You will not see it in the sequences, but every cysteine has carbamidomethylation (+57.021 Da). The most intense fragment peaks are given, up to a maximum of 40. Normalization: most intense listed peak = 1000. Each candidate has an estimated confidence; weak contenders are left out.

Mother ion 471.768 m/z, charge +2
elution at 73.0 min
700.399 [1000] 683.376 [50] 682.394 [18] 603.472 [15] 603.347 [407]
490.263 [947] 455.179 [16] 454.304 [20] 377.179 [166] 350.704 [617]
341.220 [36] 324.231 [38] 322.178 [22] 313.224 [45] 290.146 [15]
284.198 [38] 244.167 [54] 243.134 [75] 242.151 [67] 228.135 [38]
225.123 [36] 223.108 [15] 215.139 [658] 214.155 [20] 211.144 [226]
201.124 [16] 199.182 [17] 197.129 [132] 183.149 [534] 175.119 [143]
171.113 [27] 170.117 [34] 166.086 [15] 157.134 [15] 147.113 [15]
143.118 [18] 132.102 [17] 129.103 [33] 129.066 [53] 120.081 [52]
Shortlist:
  EIPILSDR, probability 0.99
Explained intensity: 86% | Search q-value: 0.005 | Termini: one end was not made by the enzyme | Order not fixed by the main ion series: E1-I2
Peak labels: 175.12 (y1) | 290.15 (y2) | 377.18 (y3) | 490.26 (y4) | 603.35 (y5) | 700.40 (y6) | 350.70 (y6²⁺) | 243.13 (b2) | 682.39 (y6-H2O) | 683.38 (y6-NH3) | 225.12 (b2-H2O) | 322.18 (b3-H2O) | 215.14 (a2) | 183.15 (internal-IP-CO) | 201.12 (internal-LS) | 211.14 (internal-IP) | 324.23 (internal-IPI)

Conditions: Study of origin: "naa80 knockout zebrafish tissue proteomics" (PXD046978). The biological material was derived from Danio rerio. Experimental condition: material: gut; genotype: wild type. Enzymatic digestion was performed using trypsin. The measurements used Orbitrap Exploris 480 as the mass spectrometer and HCD for fragmentation.